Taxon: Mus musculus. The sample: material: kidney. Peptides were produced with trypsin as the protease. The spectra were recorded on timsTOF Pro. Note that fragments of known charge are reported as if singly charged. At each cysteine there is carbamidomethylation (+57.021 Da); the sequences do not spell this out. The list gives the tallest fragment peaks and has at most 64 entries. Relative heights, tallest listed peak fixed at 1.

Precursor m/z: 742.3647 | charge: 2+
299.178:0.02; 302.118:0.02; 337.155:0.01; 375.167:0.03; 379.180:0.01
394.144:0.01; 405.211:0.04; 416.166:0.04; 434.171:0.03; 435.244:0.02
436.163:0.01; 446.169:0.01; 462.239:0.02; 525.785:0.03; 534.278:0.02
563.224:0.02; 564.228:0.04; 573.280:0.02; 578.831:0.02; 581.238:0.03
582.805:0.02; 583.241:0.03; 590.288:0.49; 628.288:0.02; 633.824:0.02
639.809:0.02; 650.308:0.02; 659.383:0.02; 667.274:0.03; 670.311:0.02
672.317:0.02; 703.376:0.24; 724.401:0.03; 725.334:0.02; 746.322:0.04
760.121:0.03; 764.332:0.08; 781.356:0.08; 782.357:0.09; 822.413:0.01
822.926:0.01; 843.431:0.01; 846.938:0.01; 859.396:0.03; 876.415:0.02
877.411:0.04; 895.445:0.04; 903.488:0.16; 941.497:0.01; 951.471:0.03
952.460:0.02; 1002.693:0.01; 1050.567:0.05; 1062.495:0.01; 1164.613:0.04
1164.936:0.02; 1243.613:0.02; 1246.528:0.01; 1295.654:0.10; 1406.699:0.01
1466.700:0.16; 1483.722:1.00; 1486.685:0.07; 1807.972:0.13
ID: STMNFK[+72.0211]IGGATER
ID confidence: high, 90%
PTMs: lactylation on K6
Chemical formula: C62H102N18O22S
Theoretical neutral mass: 1482.7137 Da
Mass error: +0.8 ppm
Order not shown by the fragments: S1-T2, G9-A10, T11-R13
Annotation:
405.21 y3
590.29 y6
703.38 y7
903.49 y8
1050.57 y9
525.79 y9++
1164.61 y10
582.81 y10++
1295.65 y11
434.17 b4
581.24 b5
781.36 b6
951.47 b8
639.81 y11-NH3++
302.12 b3-H2O
416.17 b4-H2O
563.22 b5-H2O
764.33 b6-NH3
876.42 b7-H2O
877.41 b7-NH3
1062.50 b10-NH3
1483.72 prec
462.24 internal-NFK[+72.0211]